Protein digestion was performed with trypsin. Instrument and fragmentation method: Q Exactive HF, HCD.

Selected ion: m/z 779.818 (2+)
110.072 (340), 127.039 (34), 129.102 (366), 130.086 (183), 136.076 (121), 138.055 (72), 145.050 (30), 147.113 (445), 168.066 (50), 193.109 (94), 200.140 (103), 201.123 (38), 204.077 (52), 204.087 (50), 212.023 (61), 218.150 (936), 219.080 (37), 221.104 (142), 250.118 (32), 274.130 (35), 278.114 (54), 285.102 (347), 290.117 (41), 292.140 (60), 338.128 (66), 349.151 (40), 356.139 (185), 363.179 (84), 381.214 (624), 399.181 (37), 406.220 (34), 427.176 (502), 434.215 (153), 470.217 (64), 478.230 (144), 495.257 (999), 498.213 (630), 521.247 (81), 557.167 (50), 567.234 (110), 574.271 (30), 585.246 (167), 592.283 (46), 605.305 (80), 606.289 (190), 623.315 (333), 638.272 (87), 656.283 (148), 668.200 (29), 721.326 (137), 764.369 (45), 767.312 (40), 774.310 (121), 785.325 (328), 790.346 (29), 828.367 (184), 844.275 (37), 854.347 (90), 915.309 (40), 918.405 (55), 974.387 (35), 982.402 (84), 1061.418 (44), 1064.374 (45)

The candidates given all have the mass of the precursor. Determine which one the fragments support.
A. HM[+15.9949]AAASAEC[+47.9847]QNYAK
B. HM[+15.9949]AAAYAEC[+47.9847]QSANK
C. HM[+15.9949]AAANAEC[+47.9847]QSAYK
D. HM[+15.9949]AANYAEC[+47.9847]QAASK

Final answer: A, HM[+15.9949]AAASAEC[+47.9847]QNYAK. b and y ion matches: 16 for A, 6 for B, 7 for C and 4 for D.

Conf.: 90%
Explained peaks: 110.072 H immonium | 129.102 y1-H2O | 130.086 y1-NH3 | 136.076 Y immonium | 147.113 y1 | 200.140 y2-H2O | 201.123 y2-NH3 | 218.150 y2 | 219.080 M[+15.9949]A internal | 221.104 b2-CH4SO | 250.118 NY-CO internal | 278.114 NY internal | 285.102 b2 | 290.117 M[+15.9949]AA internal | 292.140 b3-CH4SO | 338.128 b3-H2O | 349.151 NYA internal | 356.139 b3 | 363.179 b4-CH4SO | 381.214 y3 | 399.181 a4 | 427.176 b4 | 434.215 b5-CH4SO | 470.217 a5 | 478.230 y4-NH3 | 495.257 y4 | 498.213 b5 | 521.247 b6-CH4SO | 557.167 C[+47.9847]QNY internal | 567.234 b6-H2O | 585.246 b6 | 592.283 b7-CH4SO | 606.289 y5-NH3 | 623.315 y5 | 638.272 b7-H2O | 656.283 b7 | 721.326 b8-CH4SO | 767.312 b8-H2O | 774.310 y6 | 785.325 b8 | 974.387 y8 | 1061.418 y9 | 1064.374 b10